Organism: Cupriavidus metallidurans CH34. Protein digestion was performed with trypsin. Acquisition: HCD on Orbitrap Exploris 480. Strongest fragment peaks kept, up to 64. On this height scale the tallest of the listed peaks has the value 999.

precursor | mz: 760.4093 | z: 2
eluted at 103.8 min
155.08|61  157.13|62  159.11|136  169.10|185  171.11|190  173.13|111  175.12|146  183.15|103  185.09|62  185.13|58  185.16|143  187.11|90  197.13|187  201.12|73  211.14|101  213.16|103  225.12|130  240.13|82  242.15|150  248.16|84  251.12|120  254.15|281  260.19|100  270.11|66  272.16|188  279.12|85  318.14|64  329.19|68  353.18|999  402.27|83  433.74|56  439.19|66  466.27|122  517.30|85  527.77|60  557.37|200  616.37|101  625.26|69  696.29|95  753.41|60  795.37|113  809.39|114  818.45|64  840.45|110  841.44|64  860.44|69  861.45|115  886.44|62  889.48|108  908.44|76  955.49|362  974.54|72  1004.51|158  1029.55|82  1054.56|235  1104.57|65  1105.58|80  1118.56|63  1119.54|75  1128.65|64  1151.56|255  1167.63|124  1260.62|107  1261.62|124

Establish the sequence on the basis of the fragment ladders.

With a charge of 2+, the precursor at m/z 760.4093 amounts to 1518.804 Da as a neutral molecule.

Series: y; read from: C-terminus; start: water plus a proton (19.018):
y2 260.19: +241.17 = a gap, perhaps K + L/I
y4 402.27: +142.08 = a mass that would fit A + A
y5 517.30: +115.03 = D
y6 616.37: +99.07 = V
y7 753.41: +137.04 = H
y8 840.45: +87.04 = S
y9 955.49: +115.04 = D
y10 1054.56: +99.07 = V
y11 1167.63: +113.07 = L/I
End of the y ladder to MH+: 352.18 = an open gap

b ions, from the N-terminus, starting at a proton (1.007):
b ion 225.12: +224.11 = an open gap
b ion 353.18: +128.06 = Q
b ion 466.27: +113.09 = L/I
b ion 1118.56: +652.29 = an open gap
b ion 1260.62: +142.06 = a mass that would fit A + A
Step from the final b ion to the whole peptide (MH+ - H2O): 241.18 = a gap, perhaps K + L/I

The steps fix [224.11]QLVDSHVD[142.06][241.17], where a mass stands for residues that they leave open. L = Leu or Ile.

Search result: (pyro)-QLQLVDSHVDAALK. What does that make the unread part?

(pyro)-QL weighs 224.116, for the gap of 224.11.
AA weighs 142.074, for the gap of 142.06.
LK weighs 241.179, for the gap of 241.17.
Calculated mass 1518.804 Da; observed 1518.804 Da.

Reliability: very strong
Ions assigned: 197.13 a2, 225.12 b2, 260.19 y2, 353.18 b3, 402.27 y4, 439.19 internal-VDSH, 466.27 b4, 517.30 y5, 527.77 y10 2+, 616.37 y6, 753.41 y7, 840.45 y8, 886.44 b8-H2O, 955.49 y9, 1054.56 y10, 1118.56 b10, 1167.63 y11, 1260.62 b12, 1261.62 b12 isotope